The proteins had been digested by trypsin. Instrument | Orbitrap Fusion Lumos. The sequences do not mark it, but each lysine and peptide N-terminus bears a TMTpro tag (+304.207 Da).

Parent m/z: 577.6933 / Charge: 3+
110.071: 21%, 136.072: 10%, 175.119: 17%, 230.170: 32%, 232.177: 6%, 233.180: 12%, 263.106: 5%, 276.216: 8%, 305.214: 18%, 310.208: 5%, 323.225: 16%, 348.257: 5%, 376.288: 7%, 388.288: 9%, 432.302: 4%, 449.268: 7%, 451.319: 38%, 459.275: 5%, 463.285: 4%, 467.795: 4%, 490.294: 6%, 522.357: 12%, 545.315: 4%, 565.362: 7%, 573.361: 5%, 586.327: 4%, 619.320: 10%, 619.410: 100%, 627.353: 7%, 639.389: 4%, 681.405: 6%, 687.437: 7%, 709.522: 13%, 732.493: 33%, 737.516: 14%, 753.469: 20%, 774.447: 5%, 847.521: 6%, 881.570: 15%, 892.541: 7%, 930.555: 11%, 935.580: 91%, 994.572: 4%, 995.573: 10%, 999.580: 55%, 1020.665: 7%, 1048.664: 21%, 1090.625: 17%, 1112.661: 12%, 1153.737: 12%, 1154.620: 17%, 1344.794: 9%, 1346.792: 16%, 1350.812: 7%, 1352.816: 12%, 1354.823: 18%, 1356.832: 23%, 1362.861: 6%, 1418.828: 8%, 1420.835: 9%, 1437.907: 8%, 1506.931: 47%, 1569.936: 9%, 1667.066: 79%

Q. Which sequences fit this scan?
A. KM[Oxidation]DIPAK
Posterior probability: 99%

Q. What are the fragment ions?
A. whole tag (305.214); y3++ (310.208); y1 (451.319); y2 (522.357); y3 (619.410); a1 (709.522); y4 (732.493); b1 (737.516); y5 (847.521); y6-CH4SO (930.555); b3-CH4SO (935.580); b3 (999.580); b4-CH4SO (1048.664); b4 (1112.661)

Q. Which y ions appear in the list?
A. y1, y2, y3, y4 and y5.

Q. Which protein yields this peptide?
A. RNA-binding protein Ro60 (RO60, O08848), residues 489 to 495.